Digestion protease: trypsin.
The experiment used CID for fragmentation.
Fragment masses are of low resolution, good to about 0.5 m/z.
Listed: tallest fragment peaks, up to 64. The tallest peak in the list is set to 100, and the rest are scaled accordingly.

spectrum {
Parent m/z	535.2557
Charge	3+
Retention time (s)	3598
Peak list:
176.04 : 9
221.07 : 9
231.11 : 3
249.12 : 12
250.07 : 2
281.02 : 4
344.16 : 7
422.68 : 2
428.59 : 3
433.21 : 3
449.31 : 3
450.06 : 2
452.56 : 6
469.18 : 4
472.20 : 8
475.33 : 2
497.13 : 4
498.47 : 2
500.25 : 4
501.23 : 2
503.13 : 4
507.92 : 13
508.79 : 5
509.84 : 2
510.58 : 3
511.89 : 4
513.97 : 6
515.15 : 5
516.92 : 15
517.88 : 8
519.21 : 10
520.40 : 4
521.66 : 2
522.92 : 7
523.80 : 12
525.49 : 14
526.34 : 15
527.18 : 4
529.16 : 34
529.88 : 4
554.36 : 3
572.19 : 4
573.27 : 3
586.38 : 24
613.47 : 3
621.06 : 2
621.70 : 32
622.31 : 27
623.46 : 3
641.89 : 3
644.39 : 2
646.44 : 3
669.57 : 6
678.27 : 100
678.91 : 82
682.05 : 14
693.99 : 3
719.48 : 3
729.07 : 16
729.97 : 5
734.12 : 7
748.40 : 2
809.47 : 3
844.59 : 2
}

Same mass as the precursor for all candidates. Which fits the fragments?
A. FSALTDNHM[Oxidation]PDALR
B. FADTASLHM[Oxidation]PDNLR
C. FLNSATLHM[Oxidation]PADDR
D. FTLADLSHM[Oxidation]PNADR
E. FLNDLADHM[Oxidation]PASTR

D, namely FTLADLSHM[Oxidation]PNADR. Looking at matched b and y ions, we get 5 for A, 4 for B, 3 for C, 15 for D and 4 for E.

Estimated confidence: 99%
Interpreted peaks: 221.07: a2; 231.11: b2-H2O; 249.12: b2; 433.21: b4; 472.20: y8++; 475.33: y4; 507.92: b9-H2O++; 516.92: b9++; 572.19: y5; 586.38: y10++; 621.70: y11++; 678.27: y12++; 729.07: y13++; 748.40: b7